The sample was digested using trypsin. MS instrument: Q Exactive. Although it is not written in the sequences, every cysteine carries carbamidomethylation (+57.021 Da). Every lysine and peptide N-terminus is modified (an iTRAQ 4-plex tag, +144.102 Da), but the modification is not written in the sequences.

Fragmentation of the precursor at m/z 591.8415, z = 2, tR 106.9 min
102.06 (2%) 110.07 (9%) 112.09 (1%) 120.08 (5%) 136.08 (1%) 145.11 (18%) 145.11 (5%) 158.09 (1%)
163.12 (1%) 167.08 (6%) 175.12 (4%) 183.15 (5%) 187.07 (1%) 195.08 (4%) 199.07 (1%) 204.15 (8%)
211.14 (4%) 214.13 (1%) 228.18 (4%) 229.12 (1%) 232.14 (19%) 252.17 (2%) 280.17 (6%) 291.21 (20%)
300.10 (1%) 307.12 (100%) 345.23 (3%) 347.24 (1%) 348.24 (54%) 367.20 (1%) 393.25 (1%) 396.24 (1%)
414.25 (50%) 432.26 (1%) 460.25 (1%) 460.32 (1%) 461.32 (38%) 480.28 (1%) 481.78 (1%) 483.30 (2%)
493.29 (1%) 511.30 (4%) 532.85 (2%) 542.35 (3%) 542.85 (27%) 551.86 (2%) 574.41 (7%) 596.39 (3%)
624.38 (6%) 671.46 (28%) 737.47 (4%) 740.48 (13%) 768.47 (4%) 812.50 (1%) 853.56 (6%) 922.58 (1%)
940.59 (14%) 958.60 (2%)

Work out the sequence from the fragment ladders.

The precursor appears at m/z 591.8415 with charge 2+; its neutral mass is 1181.668 Da.

From the C-terminus, the y series, with water plus one proton (19.018) as its origin:
y1 291.21: +272.19 = K(+144.10)
y2 348.24: +57.03 = G
y3 461.32: +113.08 = L/I
y4 574.41: +113.09 = L/I
y5 671.46: +97.05 = P
The last y ion falls 511.22 short of MH+, which corresponds to a stretch that the mass alone does not identify

b series from the N-terminal end, starting value H+ (1.007):
b1 232.14: +231.13 = S with the terminal +144.10
b2 345.23: +113.09 = L/I

From b 345.23, y 671.46 and the neutral mass: 166.99 = S(+79.97)

Peptide: SLS[Phospho]PIIGK | calculated mass: 1181.666 Da. The masses do not tell L from I, so that choice is not read from the ladders.

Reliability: 0.99
Interpreted peaks: 291.21 y1, 348.24 y2, 461.32 y3, 574.41 y4, 671.46 y5, 232.14 b1, 345.23 b2, 740.48 y6-H3PO4, 853.56 y7-H3PO4, 414.25 b3-H3PO4, 511.30 b4-H3PO4, 624.38 b5-H3PO4, 737.47 b6-H3PO4, 204.15 a1, 542.85 p-H3PO4^2, 183.15 internal-PI-CO, 211.14 internal-PI, 145.11 intact tag